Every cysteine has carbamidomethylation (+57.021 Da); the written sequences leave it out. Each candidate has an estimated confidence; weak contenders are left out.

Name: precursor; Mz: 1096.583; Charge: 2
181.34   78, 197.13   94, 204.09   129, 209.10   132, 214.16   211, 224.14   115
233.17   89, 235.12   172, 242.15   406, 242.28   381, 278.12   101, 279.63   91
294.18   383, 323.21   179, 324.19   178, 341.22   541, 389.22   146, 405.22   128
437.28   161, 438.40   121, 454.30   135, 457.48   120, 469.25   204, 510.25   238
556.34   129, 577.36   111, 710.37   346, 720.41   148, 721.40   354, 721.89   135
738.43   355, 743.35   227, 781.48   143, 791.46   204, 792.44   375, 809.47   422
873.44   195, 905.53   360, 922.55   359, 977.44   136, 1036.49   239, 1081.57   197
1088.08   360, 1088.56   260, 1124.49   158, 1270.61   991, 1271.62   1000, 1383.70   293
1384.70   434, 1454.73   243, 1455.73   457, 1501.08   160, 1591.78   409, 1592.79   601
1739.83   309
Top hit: QLVLFHALPHYYSLSEFK
Estimated probability: 0.99
Molecular formula: C107H154N24O26
Explained intensity: 74%
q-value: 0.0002
Precursor neutral mass: 2191.151 Da
Residues the ladder does not order: Q1-L2, P9-H10, S13-L14, S15-E16, F17-K18
Assigned peaks: y2 at 294.18, y4 at 510.25, y6 at 710.37, y7 at 873.44, y8 at 1036.49, y10 at 1270.61, y11 at 1383.70, y12 at 1454.73, y13 at 1591.78, b2 at 242.15, b3 at 341.22, b4 at 454.30, b6 at 738.43, b7 at 809.47, b8 at 922.55, y3-18 at 405.22, b2-18 at 224.14, b3-18 at 323.21, b3-17 at 324.19, b4-17 at 437.28, b6-18 at 720.41, b6-17 at 721.40, b7-18 at 791.46, b7-17 at 792.44, b8-17 at 905.53, a2 at 214.16, p-17(2+) at 1088.08, internal-HA at 209.10, internal-PH at 235.12, internal-LFHA at 469.25, y10 13C at 1271.62, y11 13C at 1384.70, y13 13C at 1592.79

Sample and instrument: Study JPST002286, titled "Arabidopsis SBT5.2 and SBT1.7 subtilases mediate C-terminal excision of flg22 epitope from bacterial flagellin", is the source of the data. Proteins were cut into peptides with trypsin. Instrument: Q Exactive; fragmentation: HCD.